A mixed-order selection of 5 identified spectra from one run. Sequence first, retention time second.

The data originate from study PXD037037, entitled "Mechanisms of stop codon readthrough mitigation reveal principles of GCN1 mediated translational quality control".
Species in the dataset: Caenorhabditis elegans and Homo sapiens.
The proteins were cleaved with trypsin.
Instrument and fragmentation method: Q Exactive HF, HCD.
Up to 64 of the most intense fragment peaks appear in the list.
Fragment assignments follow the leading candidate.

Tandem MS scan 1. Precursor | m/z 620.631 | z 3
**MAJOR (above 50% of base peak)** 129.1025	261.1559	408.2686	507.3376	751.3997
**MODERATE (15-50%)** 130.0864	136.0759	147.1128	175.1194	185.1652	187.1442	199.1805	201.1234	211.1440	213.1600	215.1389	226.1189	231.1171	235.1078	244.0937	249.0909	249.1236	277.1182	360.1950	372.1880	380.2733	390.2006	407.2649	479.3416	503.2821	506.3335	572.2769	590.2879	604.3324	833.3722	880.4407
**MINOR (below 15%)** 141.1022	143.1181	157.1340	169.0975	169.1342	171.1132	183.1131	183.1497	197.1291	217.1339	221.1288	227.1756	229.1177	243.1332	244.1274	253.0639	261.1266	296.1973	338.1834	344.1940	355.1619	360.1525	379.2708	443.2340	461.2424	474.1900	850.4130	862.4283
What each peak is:
y1: 147.1128
y2: 261.1559
y3: 390.2006
y4: 503.2821
y5: 604.3324
y6: 751.3997
y7: 880.4407
b2: 213.1600
b3: 360.1950
b4: 461.2424
b5: 590.2879
b7: 833.3722
y1-H2O: 129.1025
y1-NH3: 130.0864
y2-NH3: 244.1274
y3-H2O: 372.1880
y7-H2O: 862.4283
b3-CH4SO: 296.1973
b4-H2O: 443.2340
b5-H2O: 572.2769
a2: 185.1652
Ranking:
  VLM[+15.9949]TEQDFEFTLENK: confident, 99%
Elution time: 126.2 minutes

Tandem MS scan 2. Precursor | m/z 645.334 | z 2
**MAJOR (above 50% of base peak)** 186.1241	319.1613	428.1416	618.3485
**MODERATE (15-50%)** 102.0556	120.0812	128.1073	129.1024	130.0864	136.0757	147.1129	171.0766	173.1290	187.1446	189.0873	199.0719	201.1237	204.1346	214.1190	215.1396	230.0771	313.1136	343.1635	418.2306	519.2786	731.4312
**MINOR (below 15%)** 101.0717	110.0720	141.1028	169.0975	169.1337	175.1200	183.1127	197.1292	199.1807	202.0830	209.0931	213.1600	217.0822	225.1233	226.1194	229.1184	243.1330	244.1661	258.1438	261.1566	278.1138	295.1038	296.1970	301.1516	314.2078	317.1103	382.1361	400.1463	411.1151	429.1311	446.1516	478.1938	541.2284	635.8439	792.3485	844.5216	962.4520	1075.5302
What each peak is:
y1: 147.1129
y2: 244.1661
y4: 418.2306
y6: 618.3485
y7: 731.4312
y8: 844.5216
b4: 446.1516
y1-H2O: 129.1024
y1-NH3: 130.0864
b4-H2O: 428.1416
b4-NH3: 429.1311
b5-H2O: 541.2284
internal-SLI-H2O: 296.1970
internal-SLI: 314.2078
immonium E: 102.0556
Ranking:
  NEDSLIISSSPK: fairly confident, 95%
Elution time: 81.3 minutes

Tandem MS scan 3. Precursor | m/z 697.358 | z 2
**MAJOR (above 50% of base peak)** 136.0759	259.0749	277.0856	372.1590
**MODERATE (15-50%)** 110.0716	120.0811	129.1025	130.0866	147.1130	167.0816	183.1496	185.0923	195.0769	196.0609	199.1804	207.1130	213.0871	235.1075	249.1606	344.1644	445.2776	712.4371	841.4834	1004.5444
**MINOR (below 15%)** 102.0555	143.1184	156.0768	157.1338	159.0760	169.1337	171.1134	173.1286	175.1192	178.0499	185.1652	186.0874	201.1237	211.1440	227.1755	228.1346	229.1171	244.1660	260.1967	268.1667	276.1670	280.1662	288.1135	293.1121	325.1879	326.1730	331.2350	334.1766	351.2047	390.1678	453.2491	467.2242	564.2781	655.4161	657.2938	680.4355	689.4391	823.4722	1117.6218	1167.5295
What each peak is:
y1: 147.1130
y2: 260.1967
y3: 331.2350
y4: 445.2776
y6: 655.4161
y7: 712.4371
y8: 841.4834
y9: 1004.5444
y10: 1117.6218
b2: 277.0856
b3: 390.1678
y1-H2O: 129.1025
y1-NH3: 130.0866
y8-H2O: 823.4722
b2-CH4SO: 213.0871
b2-H2O: 259.0749
b3-CH4SO: 326.1730
b3-H2O: 372.1590
a1: 102.0555
internal-PI-CO: 183.1496
internal-NA: 186.0874
internal-PI: 211.1440
internal-IN: 228.1346
internal-GPI: 268.1667
internal-YE: 293.1121
internal-PIN: 325.1879
immonium Y: 136.0759
Ranking:
  EM[+15.9949]LYEGPINALK: confident, 99%
Elution time: 106.1 minutes

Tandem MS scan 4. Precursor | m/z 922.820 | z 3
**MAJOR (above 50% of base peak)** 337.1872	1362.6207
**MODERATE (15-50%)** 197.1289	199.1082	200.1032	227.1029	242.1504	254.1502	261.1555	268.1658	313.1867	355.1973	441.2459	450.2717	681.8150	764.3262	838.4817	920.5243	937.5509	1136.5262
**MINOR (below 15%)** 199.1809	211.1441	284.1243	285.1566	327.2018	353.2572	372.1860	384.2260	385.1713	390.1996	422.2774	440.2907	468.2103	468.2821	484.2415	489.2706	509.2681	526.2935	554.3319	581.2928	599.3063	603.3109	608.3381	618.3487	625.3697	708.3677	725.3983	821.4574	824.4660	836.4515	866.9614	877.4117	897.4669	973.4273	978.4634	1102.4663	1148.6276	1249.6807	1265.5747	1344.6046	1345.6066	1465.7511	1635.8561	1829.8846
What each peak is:
y2: 261.1555
y3: 390.1996
y4: 489.2706
y6: 764.3262
y7: 877.4117
y8: 978.4634
y10: 1136.5262
y11: 1265.5747
y12: 1362.6207
y12^2: 681.8150
y17: 1829.8846
b2: 200.1032
b3: 313.1867
b4: 441.2459
b5: 554.3319
b7: 725.3983
b8: 838.4817
b9: 937.5509
y3-H2O: 372.1860
y12-H2O: 1344.6046
y12-NH3: 1345.6066
b7-NH3: 708.3677
b8-NH3: 821.4574
b9-NH3: 920.5243
internal-VP: 197.1289
internal-PE-CO: 199.1082
internal-LP: 211.1441
internal-PE: 227.1029
internal-QI: 242.1504
internal-PVG: 254.1502
internal-PEG: 284.1243
internal-IGN: 285.1566
internal-NIV: 327.2018
internal-PVGT: 355.1973
internal-GNIV: 384.2260
internal-PEGT: 385.1713
internal-PVGTL: 468.2821
internal-PEGTTI: 599.3063
Ranking:
  AQIQIGNIVPVGTLPEGTTIC[+57.0215]N[+0.9840]VENK: confident, 98%
Elution time: 141.8 minutes

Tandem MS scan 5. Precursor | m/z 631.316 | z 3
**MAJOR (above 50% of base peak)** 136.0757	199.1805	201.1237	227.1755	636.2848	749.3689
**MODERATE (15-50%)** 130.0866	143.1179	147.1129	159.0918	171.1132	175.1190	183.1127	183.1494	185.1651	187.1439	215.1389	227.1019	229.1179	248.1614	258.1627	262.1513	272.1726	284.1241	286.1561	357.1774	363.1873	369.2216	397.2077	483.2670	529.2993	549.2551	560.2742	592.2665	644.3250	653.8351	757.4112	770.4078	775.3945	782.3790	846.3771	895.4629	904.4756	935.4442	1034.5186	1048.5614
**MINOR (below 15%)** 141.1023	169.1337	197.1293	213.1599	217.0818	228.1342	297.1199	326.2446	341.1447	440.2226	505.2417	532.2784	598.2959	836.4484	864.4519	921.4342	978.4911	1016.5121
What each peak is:
y1: 175.1190
y2: 272.1726
y3: 369.2216
y4: 483.2670
y5: 598.2959
y7: 846.3771
b2: 227.1019
b3: 284.1241
b4: 397.2077
b5: 560.2742
b7: 770.4078
y7-CH4SO: 782.3790
y8-CH4SO: 895.4629
a5: 532.2784
immonium Y: 136.0757
Ranking:
  PEGLYPIYITM[+15.9949]DNPPR: confident, 99%
Elution time: 129.4 minutes